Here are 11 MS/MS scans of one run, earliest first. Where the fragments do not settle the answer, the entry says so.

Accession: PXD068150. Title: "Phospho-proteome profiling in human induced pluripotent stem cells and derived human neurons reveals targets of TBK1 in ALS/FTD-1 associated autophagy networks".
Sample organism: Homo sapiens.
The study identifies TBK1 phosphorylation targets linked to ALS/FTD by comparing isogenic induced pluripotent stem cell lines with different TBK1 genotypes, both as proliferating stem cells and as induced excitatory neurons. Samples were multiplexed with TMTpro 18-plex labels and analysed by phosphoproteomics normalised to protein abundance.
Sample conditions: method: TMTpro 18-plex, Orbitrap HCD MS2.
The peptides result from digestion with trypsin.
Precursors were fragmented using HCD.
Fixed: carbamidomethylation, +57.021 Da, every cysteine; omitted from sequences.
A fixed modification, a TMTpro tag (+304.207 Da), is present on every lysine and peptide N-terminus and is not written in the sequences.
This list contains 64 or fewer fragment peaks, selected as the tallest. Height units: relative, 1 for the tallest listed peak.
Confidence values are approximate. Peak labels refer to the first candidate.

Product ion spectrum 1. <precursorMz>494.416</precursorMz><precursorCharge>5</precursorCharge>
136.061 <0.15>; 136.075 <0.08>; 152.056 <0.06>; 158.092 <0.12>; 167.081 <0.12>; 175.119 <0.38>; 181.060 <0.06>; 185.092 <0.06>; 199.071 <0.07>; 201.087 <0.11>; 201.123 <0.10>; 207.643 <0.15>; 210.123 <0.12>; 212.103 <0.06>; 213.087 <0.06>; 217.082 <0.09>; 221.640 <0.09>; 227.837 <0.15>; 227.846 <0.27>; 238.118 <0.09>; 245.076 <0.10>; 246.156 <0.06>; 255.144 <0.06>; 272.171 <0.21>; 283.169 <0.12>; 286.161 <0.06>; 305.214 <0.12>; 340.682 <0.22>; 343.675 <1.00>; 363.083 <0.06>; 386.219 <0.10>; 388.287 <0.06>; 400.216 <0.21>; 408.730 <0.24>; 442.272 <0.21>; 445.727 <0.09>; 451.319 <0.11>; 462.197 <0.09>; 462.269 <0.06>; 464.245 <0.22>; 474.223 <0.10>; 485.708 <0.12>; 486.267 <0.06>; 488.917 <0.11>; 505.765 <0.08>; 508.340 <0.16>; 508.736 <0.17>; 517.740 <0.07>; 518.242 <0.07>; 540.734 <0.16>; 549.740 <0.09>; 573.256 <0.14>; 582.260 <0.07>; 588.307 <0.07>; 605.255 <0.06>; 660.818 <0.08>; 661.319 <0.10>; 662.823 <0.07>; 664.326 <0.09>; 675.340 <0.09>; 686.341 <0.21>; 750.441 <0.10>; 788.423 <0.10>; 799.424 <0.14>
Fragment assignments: 175.119 = y1 +R | 272.171 = y2 +P | 283.169 = y4 2+ +RH | 340.682 = y5 2+ +D | 442.272 = b1 +H | 221.640 = b1 2+ | 286.161 = b2 2+ +E | 686.341 = b3 +D | 343.675 = b3 2+ | 799.424 = b4 +L | 400.216 = b4 2+ | 464.245 = b5 2+ +Q | 158.092 = y1-NH3 | 255.144 = y2-NH3 | 549.740 = y9-H3PO4 2+ | 505.765 = b6-H2O 2+ | 199.071 = int. TD-H2O | 217.082 = int. TD | 245.076 = int. ED | 305.214 = cleaved tag
What it could be:
- HEDLQTDESS[+79.9663]M[+15.9949]DDRHPR, possible
- HEDLQTDES[+79.9663]SM[+15.9949]DDRHPR, unlikely
- HEDLQT[+79.9663]DESSM[+15.9949]DDRHPR, unlikely

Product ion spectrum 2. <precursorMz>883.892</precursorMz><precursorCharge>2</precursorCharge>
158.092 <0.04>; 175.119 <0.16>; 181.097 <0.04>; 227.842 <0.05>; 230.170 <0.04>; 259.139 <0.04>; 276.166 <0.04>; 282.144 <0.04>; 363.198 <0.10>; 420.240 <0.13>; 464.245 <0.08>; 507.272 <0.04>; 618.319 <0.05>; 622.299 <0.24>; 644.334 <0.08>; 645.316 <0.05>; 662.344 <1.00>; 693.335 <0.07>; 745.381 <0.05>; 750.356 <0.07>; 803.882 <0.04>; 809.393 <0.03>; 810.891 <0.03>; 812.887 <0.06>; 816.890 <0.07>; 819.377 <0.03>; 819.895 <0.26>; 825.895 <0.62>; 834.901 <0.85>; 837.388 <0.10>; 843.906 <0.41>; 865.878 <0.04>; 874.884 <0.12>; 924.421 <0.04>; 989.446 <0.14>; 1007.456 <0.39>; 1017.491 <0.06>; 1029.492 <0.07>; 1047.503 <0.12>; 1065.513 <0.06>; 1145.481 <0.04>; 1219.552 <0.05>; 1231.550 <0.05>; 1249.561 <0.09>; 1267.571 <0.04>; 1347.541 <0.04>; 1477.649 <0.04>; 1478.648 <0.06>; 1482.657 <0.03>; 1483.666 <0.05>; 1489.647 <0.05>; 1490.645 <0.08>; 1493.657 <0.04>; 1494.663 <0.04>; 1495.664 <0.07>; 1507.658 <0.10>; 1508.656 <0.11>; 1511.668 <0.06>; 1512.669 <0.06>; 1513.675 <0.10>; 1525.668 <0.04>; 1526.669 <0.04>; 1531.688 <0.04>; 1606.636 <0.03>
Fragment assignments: 175.119 = y1 +R | 276.166 = y2 +T | 363.198 = y3 +S | 464.245 = y4 +T | 662.344 = y6 +PT | 1145.481 = y11 | 1347.541 = y13 +SD | 420.240 = b1 +D | 507.272 = b2 +S | 622.299 = b3 +D | 693.335 = b4 +A | 750.356 = b5 +G | 837.388 = b6 +S | 924.421 = b7 +S | 158.092 = y1-NH3 | 259.139 = y2-NH3 | 644.334 = y6-H2O | 645.316 = y6-NH3 | 745.381 = y7-H3PO4 | 1047.503 = y11-H3PO4 | 1249.561 = y13-H3PO4 | 819.377 = b6-H2O | 1007.456 = b8-H3PO4 | 809.393 = a6 | 834.901 = prec-H3PO4 2+ | 874.884 = prec-H2O 2+
What it could be:
- DSDAGSST[+79.9663]PTTSTR, confident
Mods: phosphorylation on T8; Calculated monoisotopic mass: 1765.7692 Da; Matched intensity: 55%; Backbone bonds with an ion: 12 of 13; Order taken from the database: P9-T10

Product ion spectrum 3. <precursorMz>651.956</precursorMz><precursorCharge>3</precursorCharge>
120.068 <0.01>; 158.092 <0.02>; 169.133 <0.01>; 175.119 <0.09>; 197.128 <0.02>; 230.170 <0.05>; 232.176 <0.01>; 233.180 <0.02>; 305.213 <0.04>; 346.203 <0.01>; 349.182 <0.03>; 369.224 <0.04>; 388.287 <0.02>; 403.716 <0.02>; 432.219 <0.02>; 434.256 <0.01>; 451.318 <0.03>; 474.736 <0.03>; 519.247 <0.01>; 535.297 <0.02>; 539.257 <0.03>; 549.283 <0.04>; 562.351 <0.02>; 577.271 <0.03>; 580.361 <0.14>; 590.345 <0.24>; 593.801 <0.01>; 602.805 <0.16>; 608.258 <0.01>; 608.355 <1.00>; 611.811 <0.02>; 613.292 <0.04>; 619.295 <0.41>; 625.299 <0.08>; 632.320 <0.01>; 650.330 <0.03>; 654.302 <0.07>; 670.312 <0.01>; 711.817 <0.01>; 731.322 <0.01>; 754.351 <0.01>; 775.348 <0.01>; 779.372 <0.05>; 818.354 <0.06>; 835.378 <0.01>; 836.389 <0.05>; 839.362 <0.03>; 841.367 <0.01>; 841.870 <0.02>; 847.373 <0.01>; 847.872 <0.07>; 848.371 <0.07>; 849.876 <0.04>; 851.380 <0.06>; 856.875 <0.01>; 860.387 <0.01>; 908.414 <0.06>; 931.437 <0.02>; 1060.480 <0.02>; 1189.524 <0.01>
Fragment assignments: 175.119 = y1 +R | 349.182 = y3 +SS | 434.256 = b1 +E | 549.283 = b2 +D | 650.330 = b3 +T | 779.372 = b4 +E | 908.414 = b5 +E | 158.092 = y1-NH3 | 432.219 = y4-H3PO4 | 835.378 = y7-H3PO4 | 474.736 = y8-H3PO4 2+ | 539.257 = y9-H3PO4 2+ | 654.302 = y11-H3PO4 2+ | 711.817 = y12-H3PO4 2+ | 632.320 = b3-H2O | 754.351 = b10-H3PO4 2+ | 619.295 = prec-H3PO4 3+ | 305.213 = cleaved tag
What it could be:
- EDTEEISCRT[+79.9663]SSR, likely
- EDTEEIS[+79.9663]CRTSSR, unlikely

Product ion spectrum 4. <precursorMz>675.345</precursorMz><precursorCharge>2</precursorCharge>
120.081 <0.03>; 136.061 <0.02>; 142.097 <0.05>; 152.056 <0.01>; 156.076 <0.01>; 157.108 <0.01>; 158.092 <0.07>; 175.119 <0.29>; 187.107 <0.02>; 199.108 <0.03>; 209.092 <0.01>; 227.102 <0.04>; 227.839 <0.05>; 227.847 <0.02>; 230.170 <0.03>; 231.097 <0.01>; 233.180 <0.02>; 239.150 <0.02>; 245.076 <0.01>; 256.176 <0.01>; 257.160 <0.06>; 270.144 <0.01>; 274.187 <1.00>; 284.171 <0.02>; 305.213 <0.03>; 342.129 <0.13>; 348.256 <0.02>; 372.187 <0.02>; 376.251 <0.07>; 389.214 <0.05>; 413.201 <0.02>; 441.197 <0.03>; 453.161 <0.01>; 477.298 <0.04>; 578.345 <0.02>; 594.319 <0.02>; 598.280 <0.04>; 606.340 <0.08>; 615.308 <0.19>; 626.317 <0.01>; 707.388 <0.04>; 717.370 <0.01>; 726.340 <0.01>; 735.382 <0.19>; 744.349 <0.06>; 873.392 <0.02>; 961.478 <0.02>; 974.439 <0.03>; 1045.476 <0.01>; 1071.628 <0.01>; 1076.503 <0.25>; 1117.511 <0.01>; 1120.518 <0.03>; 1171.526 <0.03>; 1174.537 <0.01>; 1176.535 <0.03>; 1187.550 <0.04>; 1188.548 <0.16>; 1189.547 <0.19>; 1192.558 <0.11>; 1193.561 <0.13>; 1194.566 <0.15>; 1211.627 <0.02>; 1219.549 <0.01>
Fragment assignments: 175.119 = y1 +R | 274.187 = y2 +V | 389.214 = y3 +D | 615.308 = y5 +PE | 744.349 = y6 +E | 873.392 = y7 +E | 974.439 = y8 +T | 376.251 = b1 +A | 477.298 = b2 +T | 606.340 = b3 +E | 735.382 = b4 +E | 961.478 = b6 +PE | 1076.503 = b7 +D | 157.108 = y1-H2O | 158.092 = y1-NH3 | 256.176 = y2-H2O | 257.160 = y2-NH3 | 372.187 = y3-NH3 | 598.280 = y5-NH3 | 726.340 = y6-H2O | 717.370 = b4-H2O | 348.256 = a1 | 578.345 = a3 | 707.388 = a4 | 199.108 = int. EP-CO | 209.092 = int. EP-H2O | 227.102 = int. EP | 231.097 = int. TE | 245.076 = int. ED | 342.129 = int. PED | 441.197 = int. PEDV | 305.213 = cleaved tag
What it could be:
- ATEEPEDVR, confident
Mods: only the fixed ones; Calculated monoisotopic mass: 1348.6795 Da; Matched intensity: 69%; Backbone bonds with an ion: 7 of 8; Order taken from the database: P5-E6

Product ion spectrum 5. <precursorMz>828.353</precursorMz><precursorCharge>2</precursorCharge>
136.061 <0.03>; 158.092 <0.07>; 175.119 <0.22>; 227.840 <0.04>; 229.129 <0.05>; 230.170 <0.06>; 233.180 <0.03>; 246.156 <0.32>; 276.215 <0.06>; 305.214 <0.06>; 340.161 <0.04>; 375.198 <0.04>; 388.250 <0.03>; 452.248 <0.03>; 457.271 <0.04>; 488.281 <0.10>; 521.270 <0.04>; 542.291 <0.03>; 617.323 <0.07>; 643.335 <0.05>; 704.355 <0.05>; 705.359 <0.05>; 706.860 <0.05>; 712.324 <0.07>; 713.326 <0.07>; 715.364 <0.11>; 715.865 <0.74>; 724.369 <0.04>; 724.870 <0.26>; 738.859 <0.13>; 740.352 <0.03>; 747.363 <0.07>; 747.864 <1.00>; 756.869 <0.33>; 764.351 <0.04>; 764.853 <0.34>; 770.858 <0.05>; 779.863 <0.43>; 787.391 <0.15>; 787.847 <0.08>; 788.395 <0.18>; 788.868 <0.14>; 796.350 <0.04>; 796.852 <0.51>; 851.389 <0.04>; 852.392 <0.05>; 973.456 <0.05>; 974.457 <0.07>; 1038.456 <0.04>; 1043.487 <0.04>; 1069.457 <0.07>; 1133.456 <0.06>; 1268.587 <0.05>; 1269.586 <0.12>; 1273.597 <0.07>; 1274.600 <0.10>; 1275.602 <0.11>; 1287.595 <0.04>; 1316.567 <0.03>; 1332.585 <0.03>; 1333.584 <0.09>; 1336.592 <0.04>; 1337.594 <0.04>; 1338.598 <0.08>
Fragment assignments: 175.119 = y1 +R | 246.156 = y2 +A | 375.198 = y3 +E | 488.281 = y4 +I | 617.323 = y5 +E | 704.355 = y6 +S | 851.389 = y7 +M[+15.9949] | 452.248 = b1 +M[+15.9949] | 158.092 = y1-NH3 | 229.129 = y2-NH3 | 787.391 = y7-CH4SO | 973.456 = y9-CH4SO | 521.270 = b2-H3PO4 | 796.350 = prec-CH4SO 2+ | 305.214 = cleaved tag
What it could be:
- M[+15.9949]S[+79.9663]ADM[+15.9949]SEIEAR, probable
Mods: oxidation on M1, phosphorylation on S2 and oxidation on M5; Calculated monoisotopic mass: 1654.6904 Da; Matched intensity: 18%; Backbone bonds with an ion: 8 of 10; Order taken from the database: S2-D4

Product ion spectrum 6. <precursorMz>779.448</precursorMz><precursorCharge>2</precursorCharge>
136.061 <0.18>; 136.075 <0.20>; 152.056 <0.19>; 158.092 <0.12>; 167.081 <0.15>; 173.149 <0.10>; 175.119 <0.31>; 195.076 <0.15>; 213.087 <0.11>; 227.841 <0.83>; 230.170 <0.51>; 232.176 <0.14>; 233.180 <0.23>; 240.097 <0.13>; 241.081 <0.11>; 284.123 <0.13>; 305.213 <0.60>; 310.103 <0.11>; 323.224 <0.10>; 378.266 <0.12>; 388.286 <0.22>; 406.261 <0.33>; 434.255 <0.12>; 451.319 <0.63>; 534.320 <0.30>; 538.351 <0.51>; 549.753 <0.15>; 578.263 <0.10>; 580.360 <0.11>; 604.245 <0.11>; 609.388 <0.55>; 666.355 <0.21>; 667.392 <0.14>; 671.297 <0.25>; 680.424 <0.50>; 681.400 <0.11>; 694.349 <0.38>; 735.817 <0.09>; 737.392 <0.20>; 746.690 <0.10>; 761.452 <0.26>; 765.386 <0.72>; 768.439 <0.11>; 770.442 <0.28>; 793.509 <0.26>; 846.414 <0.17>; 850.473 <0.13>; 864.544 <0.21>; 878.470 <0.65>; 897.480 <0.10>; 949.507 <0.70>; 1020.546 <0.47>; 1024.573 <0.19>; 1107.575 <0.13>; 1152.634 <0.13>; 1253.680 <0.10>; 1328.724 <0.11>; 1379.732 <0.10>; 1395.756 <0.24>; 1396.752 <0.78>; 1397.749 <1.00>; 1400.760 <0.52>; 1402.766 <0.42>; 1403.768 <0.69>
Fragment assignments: 451.319 = y1 +K | 538.351 = y2 +S | 609.388 = y3 +A | 680.424 = y4 +A | 793.509 = y5 +L | 864.544 = y6 +A | 1024.573 = y7 +C | 1152.634 = y8 +Q | 406.261 = b1 +T | 534.320 = b2 +Q | 694.349 = b3 +C | 765.386 = b4 +A | 878.470 = b5 +L | 949.507 = b6 +A | 1020.546 = b7 +A | 1107.575 = b8 +S | 378.266 = a1 | 666.355 = a3 | 737.392 = a4 | 850.473 = a5 | 770.442 = prec-H2O 2+ | 305.213 = cleaved tag
What it could be:
- TQCALAASK, confident
Mods: only the fixed ones; Calculated monoisotopic mass: 1556.8842 Da; Matched intensity: 45%; Backbone bonds with an ion: 8 of 8; Order taken from the database: none

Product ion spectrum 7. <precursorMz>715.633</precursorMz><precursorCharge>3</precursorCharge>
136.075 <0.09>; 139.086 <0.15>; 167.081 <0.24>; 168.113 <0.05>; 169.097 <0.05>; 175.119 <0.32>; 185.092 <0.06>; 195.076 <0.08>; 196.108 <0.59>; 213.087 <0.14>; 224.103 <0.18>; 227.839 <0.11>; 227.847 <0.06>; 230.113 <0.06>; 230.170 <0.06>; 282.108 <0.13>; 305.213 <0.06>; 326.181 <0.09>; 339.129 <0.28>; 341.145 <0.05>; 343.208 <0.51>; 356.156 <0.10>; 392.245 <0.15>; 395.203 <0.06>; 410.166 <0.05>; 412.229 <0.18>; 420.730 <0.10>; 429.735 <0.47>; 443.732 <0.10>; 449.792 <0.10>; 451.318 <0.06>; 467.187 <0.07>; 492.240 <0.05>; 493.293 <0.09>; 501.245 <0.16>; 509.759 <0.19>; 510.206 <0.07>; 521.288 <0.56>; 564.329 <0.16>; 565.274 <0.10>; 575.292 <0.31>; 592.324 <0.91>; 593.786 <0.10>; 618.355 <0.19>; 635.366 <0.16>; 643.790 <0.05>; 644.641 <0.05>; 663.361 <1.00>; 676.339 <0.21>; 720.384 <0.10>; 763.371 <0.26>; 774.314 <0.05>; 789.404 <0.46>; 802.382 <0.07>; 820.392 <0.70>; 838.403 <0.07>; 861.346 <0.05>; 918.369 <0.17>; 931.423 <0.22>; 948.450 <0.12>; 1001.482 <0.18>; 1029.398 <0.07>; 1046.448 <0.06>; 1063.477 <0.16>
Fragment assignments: 175.119 = y1 +R | 343.208 = y3 +PA | 510.206 = y4 +S[+79.9663] | 774.314 = y6 +TY | 861.346 = y7 +S | 918.369 = y8 +G | 392.245 = b1 +S | 521.288 = b2 +E | 592.324 = b3 +A | 663.361 = b4 +A | 720.384 = b5 +G | 326.181 = y3-NH3 | 412.229 = y4-H3PO4 | 575.292 = y5-H3PO4 | 676.339 = y6-H3PO4 | 763.371 = y7-H3PO4 | 820.392 = y8-H3PO4 | 948.450 = y9-H3PO4 | 1029.398 = y9-NH3 | 1063.477 = y10-H3PO4 | 789.404 = b6-H3PO4 | 1001.482 = b8-H3PO4 | 493.293 = a2 | 564.329 = a3 | 635.366 = a4 | 169.097 = int. PA | 185.092 = int. PD-CO | 213.087 = int. PD | 341.145 = int. PDQ | 136.075 = immonium Y | 305.213 = cleaved tag
What it could be:
- SEAAGS[+79.9663]PDQGSTYS[+79.9663]PAR, confident
Mods: phosphorylation on S6 and phosphorylation on S14; Calculated monoisotopic mass: 2143.8785 Da; Matched intensity: 63%; Backbone bonds with an ion: 11 of 16; Order taken from the database: S6-Q9, T12-Y13, P15-A16

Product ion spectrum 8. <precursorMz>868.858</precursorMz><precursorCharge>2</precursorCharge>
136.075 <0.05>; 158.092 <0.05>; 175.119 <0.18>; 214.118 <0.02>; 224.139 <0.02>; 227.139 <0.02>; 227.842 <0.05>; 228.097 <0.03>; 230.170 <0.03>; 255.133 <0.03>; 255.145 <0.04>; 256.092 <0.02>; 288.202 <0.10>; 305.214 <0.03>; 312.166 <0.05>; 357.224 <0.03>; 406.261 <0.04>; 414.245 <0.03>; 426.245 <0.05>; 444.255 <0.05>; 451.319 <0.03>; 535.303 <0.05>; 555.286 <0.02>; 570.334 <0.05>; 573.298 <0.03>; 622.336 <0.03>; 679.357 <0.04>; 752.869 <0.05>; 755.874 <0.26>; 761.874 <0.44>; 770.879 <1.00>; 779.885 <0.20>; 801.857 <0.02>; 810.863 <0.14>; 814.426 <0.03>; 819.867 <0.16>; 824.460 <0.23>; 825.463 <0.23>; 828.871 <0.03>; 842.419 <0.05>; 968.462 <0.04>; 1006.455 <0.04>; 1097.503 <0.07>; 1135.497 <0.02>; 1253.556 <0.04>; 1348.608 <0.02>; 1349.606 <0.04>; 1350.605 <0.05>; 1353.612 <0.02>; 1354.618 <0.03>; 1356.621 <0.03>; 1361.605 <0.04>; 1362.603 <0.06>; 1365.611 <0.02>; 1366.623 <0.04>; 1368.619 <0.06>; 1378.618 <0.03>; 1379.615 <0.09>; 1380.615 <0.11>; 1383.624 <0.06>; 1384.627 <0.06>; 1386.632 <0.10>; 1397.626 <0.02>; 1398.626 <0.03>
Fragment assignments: 175.119 = y1 +R | 288.202 = y2 +L | 406.261 = b1 +T | 535.303 = b2 +E | 622.336 = b3 +S | 679.357 = b4 +G | 842.419 = b5 +Y | 158.092 = y1-NH3 | 357.224 = y3-H3PO4 | 444.255 = y4-H3PO4 | 573.298 = y5-H3PO4 | 968.462 = b7-H3PO4 | 1097.503 = b8-H3PO4 | 814.426 = a5 | 819.867 = prec-H3PO4 2+ | 136.075 = immonium Y | 305.214 = cleaved tag
What it could be:
- TESGYGS[+79.9663]ESS[+79.9663]LR, probable
- TESGYGS[+79.9663]ES[+79.9663]SLR, unlikely
Mods: phosphorylation on S7 and phosphorylation on S10; Calculated monoisotopic mass: 1735.7028 Da; Matched intensity: 20%; Backbone bonds with an ion: 7 of 11; Order taken from the database: G6-S10

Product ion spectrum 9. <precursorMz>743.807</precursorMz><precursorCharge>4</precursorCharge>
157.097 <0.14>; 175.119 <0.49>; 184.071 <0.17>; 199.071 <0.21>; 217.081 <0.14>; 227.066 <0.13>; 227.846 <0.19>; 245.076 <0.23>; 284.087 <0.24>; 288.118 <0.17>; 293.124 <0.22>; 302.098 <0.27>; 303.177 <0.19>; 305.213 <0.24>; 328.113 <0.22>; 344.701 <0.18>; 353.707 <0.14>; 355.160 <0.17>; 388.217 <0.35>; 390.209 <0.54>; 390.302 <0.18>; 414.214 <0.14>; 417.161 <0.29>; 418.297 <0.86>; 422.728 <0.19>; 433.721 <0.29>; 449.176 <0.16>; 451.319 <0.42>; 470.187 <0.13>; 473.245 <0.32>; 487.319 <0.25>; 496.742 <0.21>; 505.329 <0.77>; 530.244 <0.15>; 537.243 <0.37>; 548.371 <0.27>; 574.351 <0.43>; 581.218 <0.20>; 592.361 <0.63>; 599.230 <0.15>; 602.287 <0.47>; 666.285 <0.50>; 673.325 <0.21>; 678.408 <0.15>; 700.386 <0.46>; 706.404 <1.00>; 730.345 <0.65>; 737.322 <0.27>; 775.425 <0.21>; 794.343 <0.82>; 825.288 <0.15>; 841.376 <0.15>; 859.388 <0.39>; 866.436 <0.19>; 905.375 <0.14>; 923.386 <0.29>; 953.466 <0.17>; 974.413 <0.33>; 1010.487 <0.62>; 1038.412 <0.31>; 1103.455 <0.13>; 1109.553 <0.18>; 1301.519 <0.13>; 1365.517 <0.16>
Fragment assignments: 175.119 = y1 +R | 303.177 = y2 +Q | 390.209 = y3 +S | 537.243 = y4 +M[+15.9949] | 666.285 = y5 +E | 737.322 = y6 +A | 794.343 = y7 +G | 923.386 = y8 +E | 1038.412 = y9 +D | 418.297 = b1 +L | 505.329 = b2 +S | 592.361 = b3 +S | 706.404 = b4 +N | 866.436 = b5 +C | 953.466 = b6 +S | 1010.487 = b7 +G | 1109.553 = b8 +V | 473.245 = y4-CH4SO | 602.287 = y5-CH4SO | 673.325 = y6-CH4SO | 730.345 = y7-CH4SO | 859.388 = y8-CH4SO | 905.375 = y8-H2O | 974.413 = y9-CH4SO | 1103.455 = y10-CH4SO | 1365.517 = y12-H3PO4 | 487.319 = b2-H2O | 574.351 = b3-H2O | 390.302 = a1 | 678.408 = a4 | 157.097 = int. GV | 217.081 = int. DE-CO | 227.066 = int. DE-H2O | 245.076 = int. DE | 284.087 = int. EGD-H2O | 302.098 = int. EGD | 305.213 = cleaved tag
What it could be:
- LSSNCSGVEGDVT[+79.9663]DEDEGAEM[+15.9949]SQR, confident
Mods: phosphorylation on T13 and oxidation on M21; Calculated monoisotopic mass: 2971.2021 Da; Matched intensity: 70%; Backbone bonds with an ion: 17 of 23; Order taken from the database: E9-E15

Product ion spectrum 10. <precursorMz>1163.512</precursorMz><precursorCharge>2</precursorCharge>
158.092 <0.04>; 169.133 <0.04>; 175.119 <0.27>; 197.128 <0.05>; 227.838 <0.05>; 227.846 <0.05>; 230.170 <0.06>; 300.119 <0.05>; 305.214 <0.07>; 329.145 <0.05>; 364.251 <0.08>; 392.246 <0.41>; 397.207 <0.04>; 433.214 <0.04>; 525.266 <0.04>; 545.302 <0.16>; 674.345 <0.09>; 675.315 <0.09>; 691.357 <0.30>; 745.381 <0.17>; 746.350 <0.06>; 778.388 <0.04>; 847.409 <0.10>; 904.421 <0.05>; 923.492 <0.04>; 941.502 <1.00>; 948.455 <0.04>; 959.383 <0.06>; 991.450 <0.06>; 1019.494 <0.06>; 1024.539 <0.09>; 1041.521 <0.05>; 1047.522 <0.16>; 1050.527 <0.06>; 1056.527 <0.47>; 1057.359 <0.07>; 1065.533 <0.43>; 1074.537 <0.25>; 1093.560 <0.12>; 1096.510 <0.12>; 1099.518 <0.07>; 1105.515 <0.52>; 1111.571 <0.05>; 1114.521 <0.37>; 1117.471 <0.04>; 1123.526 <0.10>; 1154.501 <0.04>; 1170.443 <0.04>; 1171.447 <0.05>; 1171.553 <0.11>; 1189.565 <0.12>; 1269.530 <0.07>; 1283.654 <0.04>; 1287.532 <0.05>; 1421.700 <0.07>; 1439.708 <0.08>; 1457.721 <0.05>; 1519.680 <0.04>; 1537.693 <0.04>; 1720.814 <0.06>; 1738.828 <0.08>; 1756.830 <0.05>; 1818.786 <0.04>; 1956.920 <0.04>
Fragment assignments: 175.119 = y1 +R | 545.302 = y4 +QIE | 674.345 = y5 +E | 745.381 = y6 +A | 941.502 = y8 +PV | 392.246 = b1 +S | 691.357 = b4 +PSD | 778.388 = b5 +S | 1117.471 = b8 +S[+79.9663]TA | 158.092 = y1-NH3 | 923.492 = y8-H2O | 1024.539 = y9-H3PO4 | 1111.571 = y10-H3PO4 | 1283.654 = y12-H3PO4 | 1537.693 = y14-H3PO4 | 959.383 = y17-NH3 2+ | 847.409 = b6-H3PO4 | 948.455 = b7-H3PO4 | 1019.494 = b8-H3PO4 | 1287.532 = b10-H3PO4 | 364.251 = a1 | 1114.521 = prec-H3PO4 2+ | 1154.501 = prec-H2O 2+ | 169.133 = int. PV-CO | 197.128 = int. PV | 300.119 = int. PSD | 329.145 = int. AEQ | 397.207 = int. PVAE | 525.266 = int. PVAEQ | 305.214 = cleaved tag
What it could be:
- SPSDSS[+79.9663]TAST[+79.9663]PVAEQIER, probable
Mods: phosphorylation on S6 and phosphorylation on T10; Calculated monoisotopic mass: 2325.0099 Da; Matched intensity: 51%; Backbone bonds with an ion: 9 of 17; Order taken from the database: P2-D4, S6-A8, S9-T10, P11-V12, Q15-E17

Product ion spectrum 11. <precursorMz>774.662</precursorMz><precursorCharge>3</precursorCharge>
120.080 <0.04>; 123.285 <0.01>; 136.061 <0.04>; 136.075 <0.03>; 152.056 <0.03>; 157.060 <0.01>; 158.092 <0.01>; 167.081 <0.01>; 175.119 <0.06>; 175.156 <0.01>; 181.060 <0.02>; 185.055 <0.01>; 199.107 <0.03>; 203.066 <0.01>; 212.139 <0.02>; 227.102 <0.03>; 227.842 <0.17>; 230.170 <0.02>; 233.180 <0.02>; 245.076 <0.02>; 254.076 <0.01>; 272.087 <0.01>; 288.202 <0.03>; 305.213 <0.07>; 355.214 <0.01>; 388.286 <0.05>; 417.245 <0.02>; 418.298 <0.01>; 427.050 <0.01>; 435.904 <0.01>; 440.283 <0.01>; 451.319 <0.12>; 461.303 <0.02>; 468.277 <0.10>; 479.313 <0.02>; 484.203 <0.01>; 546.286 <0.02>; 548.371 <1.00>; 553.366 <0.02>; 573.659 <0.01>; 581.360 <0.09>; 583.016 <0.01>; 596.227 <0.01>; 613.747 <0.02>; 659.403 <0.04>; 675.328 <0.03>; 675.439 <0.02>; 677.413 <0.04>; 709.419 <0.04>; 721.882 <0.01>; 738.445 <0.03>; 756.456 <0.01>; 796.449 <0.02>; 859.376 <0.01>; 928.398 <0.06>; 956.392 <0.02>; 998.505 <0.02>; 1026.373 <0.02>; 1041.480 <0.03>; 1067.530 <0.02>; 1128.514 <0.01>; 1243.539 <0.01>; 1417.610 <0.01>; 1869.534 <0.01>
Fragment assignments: 175.119 = y1 +R | 288.202 = y2 +L | 417.245 = y3 +E | 546.286 = y4 +E | 675.328 = y5 +E | 468.277 = b1 +Y | 581.360 = b2 +I | 709.419 = b3 +Q | 796.449 = b4 +S | 998.505 = b6 +SD | 158.092 = y1-NH3 | 859.376 = y7-H3PO4 | 1026.373 = y8-H3PO4 | 613.747 = y10-H3PO4 2+ | 1067.530 = b7-H2O | 440.283 = a1 | 553.366 = a2 | 136.075 = immonium Y | 305.213 = cleaved tag
What it could be:
- YIQSSDSIS[+79.9663]S[+79.9663]DEEELR, likely
- YIQSSDS[+79.9663]ISS[+79.9663]DEEELR, unlikely
- YIQSSDS[+79.9663]IS[+79.9663]SDEEELR, unlikely